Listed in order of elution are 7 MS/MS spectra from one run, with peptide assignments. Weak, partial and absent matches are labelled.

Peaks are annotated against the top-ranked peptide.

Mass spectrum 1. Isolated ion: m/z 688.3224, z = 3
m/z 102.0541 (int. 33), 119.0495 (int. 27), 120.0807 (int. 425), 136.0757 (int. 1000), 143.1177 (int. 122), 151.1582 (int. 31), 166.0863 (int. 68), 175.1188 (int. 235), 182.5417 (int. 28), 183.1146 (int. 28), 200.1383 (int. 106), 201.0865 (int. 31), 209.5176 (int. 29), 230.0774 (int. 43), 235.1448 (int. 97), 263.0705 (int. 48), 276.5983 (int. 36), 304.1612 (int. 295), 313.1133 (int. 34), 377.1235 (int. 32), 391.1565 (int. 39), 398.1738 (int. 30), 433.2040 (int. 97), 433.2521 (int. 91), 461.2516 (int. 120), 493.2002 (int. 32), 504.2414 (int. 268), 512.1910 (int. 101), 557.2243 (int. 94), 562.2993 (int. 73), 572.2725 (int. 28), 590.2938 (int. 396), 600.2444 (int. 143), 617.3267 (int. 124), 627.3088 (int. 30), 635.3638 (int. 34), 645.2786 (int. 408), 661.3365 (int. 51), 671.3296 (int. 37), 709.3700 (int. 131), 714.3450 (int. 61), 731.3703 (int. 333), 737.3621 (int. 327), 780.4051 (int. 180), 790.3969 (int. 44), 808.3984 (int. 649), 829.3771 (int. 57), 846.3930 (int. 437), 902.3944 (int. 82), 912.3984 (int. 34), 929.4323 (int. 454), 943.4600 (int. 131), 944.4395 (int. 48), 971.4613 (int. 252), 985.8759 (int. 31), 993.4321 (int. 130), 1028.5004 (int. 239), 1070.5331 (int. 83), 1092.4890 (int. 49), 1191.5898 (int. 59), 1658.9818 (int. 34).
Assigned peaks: 102.0541 immonium E; 120.0807 immonium F; 136.0757 immonium Y; 175.1188 y1; 304.1612 y2; 433.2040 y3; 504.2414 y4; 617.3267 y5; 714.3450 y6-NH3; 731.3703 y6; 846.3930 y7
Best candidate: GKSGFEFAYVMDNLAEER
Posterior probability: 0.90
PTMs: none
Source protein: Elongation factor 1-alpha (tef1a2, D4GWR0)
Location: 49-66
Observed mass: 2061.945 Da
Order taken from the database: G1-M11

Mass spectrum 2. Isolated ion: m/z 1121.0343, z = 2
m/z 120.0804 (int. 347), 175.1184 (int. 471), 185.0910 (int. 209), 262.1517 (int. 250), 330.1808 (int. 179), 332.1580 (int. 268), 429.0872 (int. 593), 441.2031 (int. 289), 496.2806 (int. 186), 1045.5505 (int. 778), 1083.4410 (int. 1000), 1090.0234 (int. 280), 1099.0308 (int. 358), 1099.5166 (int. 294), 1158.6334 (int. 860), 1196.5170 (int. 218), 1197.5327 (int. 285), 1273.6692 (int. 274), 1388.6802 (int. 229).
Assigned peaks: 120.0804 immonium F; 175.1184 y1; 185.0910 b2-H2O; 262.1517 y2; 332.1580 b3-H2O; 1045.5505 y10; 1083.4410 b9; 1158.6334 y11; 1196.5170 b10; 1273.6692 y12; 1388.6802 y13
Best candidate: TTFESMRDDLPGSAQIVMSR
Posterior probability: 0.90
PTMs: none
Source protein: Dihydrofolate reductase HdrA (hdrA, P15093)
Location: 47-66
Observed mass: 2240.054 Da
Order taken from the database: T1-R7, P11-M18

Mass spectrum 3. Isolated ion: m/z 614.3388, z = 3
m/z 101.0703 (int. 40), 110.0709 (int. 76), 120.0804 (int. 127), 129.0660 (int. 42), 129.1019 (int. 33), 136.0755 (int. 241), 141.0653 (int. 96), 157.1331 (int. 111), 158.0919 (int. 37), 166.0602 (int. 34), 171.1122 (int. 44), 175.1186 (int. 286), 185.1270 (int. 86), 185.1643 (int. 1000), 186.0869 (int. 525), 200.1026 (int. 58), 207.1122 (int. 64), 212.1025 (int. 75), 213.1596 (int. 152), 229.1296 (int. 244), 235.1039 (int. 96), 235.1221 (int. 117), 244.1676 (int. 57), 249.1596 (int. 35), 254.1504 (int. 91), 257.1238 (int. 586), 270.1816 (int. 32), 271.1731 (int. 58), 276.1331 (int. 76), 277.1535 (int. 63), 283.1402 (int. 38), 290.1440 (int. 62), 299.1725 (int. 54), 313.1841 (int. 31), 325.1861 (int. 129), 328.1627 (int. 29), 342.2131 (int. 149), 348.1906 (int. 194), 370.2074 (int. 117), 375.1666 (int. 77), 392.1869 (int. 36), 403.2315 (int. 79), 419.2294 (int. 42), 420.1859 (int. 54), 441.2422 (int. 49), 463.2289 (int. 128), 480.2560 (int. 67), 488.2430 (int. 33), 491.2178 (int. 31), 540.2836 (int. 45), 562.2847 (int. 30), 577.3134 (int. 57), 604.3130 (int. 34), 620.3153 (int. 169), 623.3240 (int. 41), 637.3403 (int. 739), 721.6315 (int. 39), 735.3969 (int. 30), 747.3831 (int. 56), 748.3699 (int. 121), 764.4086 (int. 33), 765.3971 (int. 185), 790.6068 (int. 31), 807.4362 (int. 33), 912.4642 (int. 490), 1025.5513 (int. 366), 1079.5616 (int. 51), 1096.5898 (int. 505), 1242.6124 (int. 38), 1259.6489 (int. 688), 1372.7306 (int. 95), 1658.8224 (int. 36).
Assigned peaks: no assignments
Best candidate: unassigned
Observed mass: 1839.995 Da

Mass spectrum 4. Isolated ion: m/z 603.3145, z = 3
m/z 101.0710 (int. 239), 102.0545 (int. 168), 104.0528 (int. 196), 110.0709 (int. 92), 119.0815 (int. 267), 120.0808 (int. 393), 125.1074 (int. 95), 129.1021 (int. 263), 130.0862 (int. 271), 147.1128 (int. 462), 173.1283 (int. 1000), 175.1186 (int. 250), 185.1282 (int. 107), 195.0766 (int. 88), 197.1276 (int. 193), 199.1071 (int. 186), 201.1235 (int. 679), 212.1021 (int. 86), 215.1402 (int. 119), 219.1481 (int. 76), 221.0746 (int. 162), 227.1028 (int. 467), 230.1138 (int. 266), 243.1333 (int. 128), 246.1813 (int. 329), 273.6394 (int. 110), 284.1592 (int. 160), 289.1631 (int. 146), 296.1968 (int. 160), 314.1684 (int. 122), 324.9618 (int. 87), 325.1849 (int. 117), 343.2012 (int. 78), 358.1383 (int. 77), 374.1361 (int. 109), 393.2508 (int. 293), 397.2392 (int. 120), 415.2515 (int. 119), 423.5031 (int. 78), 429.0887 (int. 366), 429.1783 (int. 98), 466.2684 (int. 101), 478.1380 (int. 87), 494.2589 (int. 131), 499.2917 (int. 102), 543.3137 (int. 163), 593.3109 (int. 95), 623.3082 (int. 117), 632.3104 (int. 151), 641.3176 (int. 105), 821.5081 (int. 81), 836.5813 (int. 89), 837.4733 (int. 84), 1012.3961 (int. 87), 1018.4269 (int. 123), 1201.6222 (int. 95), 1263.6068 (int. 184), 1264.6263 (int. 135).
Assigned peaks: 101.0710 immonium Q; 102.0545 immonium E; 104.0528 immonium M; 120.0808 immonium F; 129.1021 y1-H2O; 130.0862 y1-NH3; 147.1128 y1; 173.1283 a2; 185.1282 internal-AL; 197.1276 y3^2+; 199.1071 internal-PE-CO; 201.1235 b2; 212.1021 internal-TQ-H2O; 215.1402 internal-LT; 227.1028 internal-PE; 230.1138 internal-TQ; 243.1333 internal-LE; 246.1813 y2; 296.1968 b3-H2O; 314.1684 internal-ALE; 374.1361 internal-PEM(+15.99); 393.2508 y3; 415.2515 b4; 543.3137 b5; 1201.6222 y10-CH4SO
Best candidate: LSLTQPEM(+15.99)ALEWFVK
Posterior probability: 0.90
PTMs: oxidation on M8
Observed mass: 1806.922 Da
Order taken from the database: L1-S2, L3-T4, P6-W12

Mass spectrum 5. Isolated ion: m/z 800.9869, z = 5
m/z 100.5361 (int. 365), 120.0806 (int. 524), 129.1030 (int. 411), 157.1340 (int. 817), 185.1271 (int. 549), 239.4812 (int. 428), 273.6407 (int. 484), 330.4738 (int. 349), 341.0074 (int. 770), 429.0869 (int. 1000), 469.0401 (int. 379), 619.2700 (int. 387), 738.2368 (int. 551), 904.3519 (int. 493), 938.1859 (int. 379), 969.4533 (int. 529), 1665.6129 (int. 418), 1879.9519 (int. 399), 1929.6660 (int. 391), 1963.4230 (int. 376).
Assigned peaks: no assignments
Best candidate: no confident match
Observed mass: 3999.898 Da

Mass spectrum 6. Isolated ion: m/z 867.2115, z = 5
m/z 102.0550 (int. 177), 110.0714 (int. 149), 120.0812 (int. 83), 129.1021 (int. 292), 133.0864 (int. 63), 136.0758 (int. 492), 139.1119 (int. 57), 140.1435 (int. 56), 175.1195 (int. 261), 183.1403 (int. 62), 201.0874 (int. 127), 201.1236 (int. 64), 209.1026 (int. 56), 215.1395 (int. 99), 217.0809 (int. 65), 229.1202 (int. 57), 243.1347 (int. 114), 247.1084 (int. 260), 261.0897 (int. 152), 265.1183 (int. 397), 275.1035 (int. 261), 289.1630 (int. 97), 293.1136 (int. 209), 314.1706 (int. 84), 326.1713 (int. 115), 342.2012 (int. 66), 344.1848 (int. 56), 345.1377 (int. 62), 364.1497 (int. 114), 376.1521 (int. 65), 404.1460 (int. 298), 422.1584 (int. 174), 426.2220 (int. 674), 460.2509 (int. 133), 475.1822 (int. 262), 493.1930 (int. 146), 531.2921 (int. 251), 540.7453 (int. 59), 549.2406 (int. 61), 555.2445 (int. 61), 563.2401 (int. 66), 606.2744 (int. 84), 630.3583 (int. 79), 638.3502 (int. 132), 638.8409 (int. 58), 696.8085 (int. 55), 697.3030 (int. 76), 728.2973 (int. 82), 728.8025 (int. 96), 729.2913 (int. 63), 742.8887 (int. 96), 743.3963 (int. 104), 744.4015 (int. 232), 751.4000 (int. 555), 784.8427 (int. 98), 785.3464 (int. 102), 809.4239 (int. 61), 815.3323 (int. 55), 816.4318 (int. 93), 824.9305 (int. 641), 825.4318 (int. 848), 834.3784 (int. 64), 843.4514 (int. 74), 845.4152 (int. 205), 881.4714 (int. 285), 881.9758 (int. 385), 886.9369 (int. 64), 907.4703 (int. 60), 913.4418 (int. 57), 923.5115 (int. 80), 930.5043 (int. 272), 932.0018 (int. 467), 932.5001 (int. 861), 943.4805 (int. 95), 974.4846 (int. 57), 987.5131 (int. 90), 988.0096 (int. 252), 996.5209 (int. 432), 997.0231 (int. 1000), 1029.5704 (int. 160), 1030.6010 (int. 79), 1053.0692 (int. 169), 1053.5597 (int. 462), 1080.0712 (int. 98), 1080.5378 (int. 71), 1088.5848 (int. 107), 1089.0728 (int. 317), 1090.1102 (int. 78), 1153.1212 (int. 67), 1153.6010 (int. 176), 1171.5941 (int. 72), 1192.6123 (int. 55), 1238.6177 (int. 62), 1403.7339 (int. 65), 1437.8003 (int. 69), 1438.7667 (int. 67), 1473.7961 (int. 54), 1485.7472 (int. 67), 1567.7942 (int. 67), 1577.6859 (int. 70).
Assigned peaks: 102.0550 immonium E; 110.0714 immonium H; 136.0758 immonium Y; 175.1195 y1; 215.1395 a2; 243.1347 b2; 460.2509 y4; 531.2921 y5; 630.3583 y6; 744.4015 y7; 907.4703 y8; 943.4805 b9; 1171.5941 b11
Best candidate: LESEQVTGVLDLILSEMADAYAAGYVHADM(+15.99)SEYNVAVGER
Posterior probability: 0.35
Other possibilities: LESEQVTGVLDLILSEM(+15.99)ADAYAAGYVHADMSEYNVAVGER (prob. 0.25); none of these (prob. 0.40)
Observed mass: 4331.021 Da

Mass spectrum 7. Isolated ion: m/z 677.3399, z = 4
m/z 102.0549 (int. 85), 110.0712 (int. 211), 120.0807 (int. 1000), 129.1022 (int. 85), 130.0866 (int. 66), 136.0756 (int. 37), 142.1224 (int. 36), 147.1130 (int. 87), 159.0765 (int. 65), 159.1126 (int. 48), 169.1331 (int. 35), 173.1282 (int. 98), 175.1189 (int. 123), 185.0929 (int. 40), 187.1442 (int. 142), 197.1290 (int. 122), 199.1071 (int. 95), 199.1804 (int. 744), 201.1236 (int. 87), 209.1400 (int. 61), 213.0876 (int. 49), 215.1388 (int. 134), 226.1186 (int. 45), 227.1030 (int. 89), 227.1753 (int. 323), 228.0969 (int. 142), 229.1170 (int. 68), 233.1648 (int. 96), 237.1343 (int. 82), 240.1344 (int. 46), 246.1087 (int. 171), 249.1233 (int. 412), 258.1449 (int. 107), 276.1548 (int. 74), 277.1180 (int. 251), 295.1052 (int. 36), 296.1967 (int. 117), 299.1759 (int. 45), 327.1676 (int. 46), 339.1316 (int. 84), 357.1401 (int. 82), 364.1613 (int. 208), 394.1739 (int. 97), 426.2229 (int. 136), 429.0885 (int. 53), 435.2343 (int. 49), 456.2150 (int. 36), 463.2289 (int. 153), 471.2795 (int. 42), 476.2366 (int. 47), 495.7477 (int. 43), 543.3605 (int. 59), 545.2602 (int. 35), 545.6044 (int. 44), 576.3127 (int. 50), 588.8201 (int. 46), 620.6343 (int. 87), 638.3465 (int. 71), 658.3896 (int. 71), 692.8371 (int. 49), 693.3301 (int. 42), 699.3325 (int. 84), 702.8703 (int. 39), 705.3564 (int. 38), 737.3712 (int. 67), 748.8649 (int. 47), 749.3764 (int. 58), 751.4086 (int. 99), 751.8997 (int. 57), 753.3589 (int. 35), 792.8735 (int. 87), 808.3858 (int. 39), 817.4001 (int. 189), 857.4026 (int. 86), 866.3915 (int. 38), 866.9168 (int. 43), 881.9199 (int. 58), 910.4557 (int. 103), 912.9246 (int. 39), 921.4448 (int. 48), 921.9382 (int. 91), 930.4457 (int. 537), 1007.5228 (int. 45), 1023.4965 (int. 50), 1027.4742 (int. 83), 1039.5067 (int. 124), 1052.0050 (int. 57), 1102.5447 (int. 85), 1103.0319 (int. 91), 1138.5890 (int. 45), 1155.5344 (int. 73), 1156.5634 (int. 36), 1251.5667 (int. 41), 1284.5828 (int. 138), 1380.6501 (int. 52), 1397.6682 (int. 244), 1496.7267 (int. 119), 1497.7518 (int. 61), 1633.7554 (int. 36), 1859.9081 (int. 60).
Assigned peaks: 102.0549 immonium E; 110.0712 immonium H; 120.0807 immonium F; 129.1022 y1-H2O; 130.0866 y1-NH3; 147.1130 y1; 159.0765 internal-TG; 169.1331 internal-VP-CO; 197.1290 internal-VP; 199.1071 internal-PE-CO; 199.1804 a2; 209.1400 internal-HV-CO; 227.1030 internal-PE; 227.1753 b2; 228.0969 internal-TGS-H2O; 237.1343 internal-HV; 246.1087 internal-TGS; 249.1233 internal-FE-CO; 258.1449 y2-H2O; 276.1548 y2; 277.1180 internal-FE; 364.1613 internal-PEH; 463.2289 internal-VPEH; 476.2366 y4; 545.2602 y13^3+; 576.3127 internal-PEHVI; 620.6343 y15^3+; 699.3325 y11^2+; 702.8703 b13-H2O^2+; 705.3564 internal-PEHVIE; 748.8649 y12^2+; 808.3858 y13-H2O^2+; 817.4001 y13^2+; 881.9199 y14^2+; 921.4448 y15-H2O^2+; 921.9382 y15-NH3^2+; 930.4457 y15^2+; 1023.4965 y17^2+; 1027.4742 y8; 1052.0050 y18^2+; 1102.5447 y19^2+; 1155.5344 y9; 1284.5828 y10; 1380.6501 y11-NH3; 1397.6682 y11; 1496.7267 y12; 1859.9081 y15
Best candidate: LLFETGSVPEHVIEQHREEAEEK
Posterior probability: 0.99
PTMs: none
Observed mass: 2705.330 Da
Order taken from the database: F3-E4, S7-V8, H16-E19, A20-E21

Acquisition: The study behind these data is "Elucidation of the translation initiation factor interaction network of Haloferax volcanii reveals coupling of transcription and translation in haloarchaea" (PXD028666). Sample organism: Haloferax volcanii. The sample: material: cytoplasmic extract, nickel affinity eluate; extract: His6-tag co-affinity isolation, tryptic digest. Digestion of the proteins employed trypsin. The instrument was LTQ Orbitrap Velos, and the fragmentation method was HCD.